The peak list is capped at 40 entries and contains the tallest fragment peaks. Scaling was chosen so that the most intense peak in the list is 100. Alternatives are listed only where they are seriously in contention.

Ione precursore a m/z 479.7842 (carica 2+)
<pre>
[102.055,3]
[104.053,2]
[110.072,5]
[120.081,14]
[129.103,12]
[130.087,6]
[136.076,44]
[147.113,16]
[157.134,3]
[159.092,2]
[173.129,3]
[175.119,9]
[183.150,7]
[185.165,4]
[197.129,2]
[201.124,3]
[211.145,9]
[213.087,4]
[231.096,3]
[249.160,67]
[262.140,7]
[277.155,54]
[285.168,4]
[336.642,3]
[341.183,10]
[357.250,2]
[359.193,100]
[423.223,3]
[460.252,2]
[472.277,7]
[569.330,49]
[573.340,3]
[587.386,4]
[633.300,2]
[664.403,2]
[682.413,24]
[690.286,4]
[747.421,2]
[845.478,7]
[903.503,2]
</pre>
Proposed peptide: IYIPLPDK [secure]
Modifications: none | Formula: C47H75N9O12 | Error: +0.3 ppm | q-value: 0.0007 | Measured neutral mass: 957.554 Da
Explained peaks: 129.10 [y1-18] | 130.09 [y1-17] | 136.08 [imm(Y)] | 147.11 [y1] | 183.15 [int. IP-28] | 211.15 [int. IP] | 213.09 [int. PD] | 249.16 [a2] | 262.14 [y2] | 277.16 [b2] | 285.17 [y5(2+)] | 341.18 [y3-18] | 359.19 [y3] | 423.22 [int. PLPD] | 472.28 [y4] | 569.33 [y5] | 664.40 [y6-18] | 682.41 [y6] | 845.48 [y7]

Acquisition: The biological source of the sample is Trypanosoma brucei. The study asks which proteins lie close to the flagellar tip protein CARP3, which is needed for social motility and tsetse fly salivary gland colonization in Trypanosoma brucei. Recorded for this sample: material: cells; time: bloodstream form. enzyme=trypsin. Mass spectrometer: Q Exactive. The software merged each recognised isotope cluster into one peak at charge 1.